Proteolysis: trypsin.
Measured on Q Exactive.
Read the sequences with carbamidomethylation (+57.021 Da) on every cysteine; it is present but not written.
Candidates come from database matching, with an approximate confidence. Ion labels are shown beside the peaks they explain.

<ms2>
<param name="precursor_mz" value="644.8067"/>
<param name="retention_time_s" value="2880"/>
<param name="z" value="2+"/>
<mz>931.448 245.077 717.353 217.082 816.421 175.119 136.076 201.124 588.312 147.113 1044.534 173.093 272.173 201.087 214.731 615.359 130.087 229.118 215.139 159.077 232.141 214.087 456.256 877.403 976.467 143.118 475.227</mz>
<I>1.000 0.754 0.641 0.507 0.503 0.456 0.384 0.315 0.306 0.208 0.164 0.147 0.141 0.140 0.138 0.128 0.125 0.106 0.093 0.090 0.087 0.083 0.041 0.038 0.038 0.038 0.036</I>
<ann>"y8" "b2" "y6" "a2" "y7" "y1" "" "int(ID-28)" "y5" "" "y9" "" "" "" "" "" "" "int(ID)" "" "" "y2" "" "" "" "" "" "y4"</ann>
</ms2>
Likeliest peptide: DEIDVELNEGR (99%)
Modifications: none
Bond coverage: 8 of 10
Residues whose order the peaks leave open: D1-E2, N8-E9